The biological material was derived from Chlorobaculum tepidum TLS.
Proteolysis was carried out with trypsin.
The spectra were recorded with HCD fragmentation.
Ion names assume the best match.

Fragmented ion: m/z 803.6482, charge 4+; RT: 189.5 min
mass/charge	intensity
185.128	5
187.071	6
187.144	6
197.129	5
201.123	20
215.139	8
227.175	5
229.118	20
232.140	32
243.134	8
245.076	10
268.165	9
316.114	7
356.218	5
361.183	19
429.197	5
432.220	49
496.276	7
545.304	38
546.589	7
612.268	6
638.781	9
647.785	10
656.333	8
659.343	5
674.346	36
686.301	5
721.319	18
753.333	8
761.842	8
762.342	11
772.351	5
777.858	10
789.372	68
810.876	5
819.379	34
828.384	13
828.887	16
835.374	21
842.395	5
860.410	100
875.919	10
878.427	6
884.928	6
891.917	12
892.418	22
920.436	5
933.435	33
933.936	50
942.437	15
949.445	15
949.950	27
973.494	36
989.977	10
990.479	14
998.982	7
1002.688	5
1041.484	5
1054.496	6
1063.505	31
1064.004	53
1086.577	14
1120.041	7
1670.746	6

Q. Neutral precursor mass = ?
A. 3210.564 Da = 4 × (m/z − 1.00728).

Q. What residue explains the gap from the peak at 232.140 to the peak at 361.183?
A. Observed difference: 129.043. Matching residue: glutamate (E). Residue mass: 129.043.

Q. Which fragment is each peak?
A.
ion	m/z
y2	232.14
y3	361.18
y4	432.22
y5	545.30
y6	674.35
y7	789.37
y8	860.41
y9	973.49
y10	1086.58
b2	229.12
b5	496.28
b6	659.34
b9	1041.48
b14^2	761.84
b15^2	835.37
b16^2	891.92
b17^2	942.44
b18^2	998.98
b19^2	1063.51
b20^2	1120.04
y6-H2O	656.33
y7-NH3	772.35
y8-H2O	842.40
b14-NH3^2	753.33
b17-H2O^2	933.44
b17-NH3^2	933.94
b18-H2O^2	989.98
b19-H2O^2	1054.50
a2	201.12
int LA	185.13
int EG	187.07
int LT-CO	187.14
int LT-H2O	197.13
int LT	215.14
int LL	227.18
int LE	243.13
int DE	245.08
int PAV	268.17
int ADE	316.11
int LEL	356.22
int LADE	429.20
b14^2 M+1	762.34
b16^2 M+1	892.42
b18-H2O^2 M+1	990.48
b19^2 M+1	1064.00

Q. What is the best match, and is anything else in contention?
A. VEPAVYHMNEGHSAFLTLELLADELAEGR
Confidence: confident

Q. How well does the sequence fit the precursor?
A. Calculated m/z 803.6487 implies an error of -0.6 ppm.

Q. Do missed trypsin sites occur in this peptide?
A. The peptide contains none.

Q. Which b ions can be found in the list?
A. b2, b5, b6, b9, b14, b15, b16, b17, b18, b19 and b20.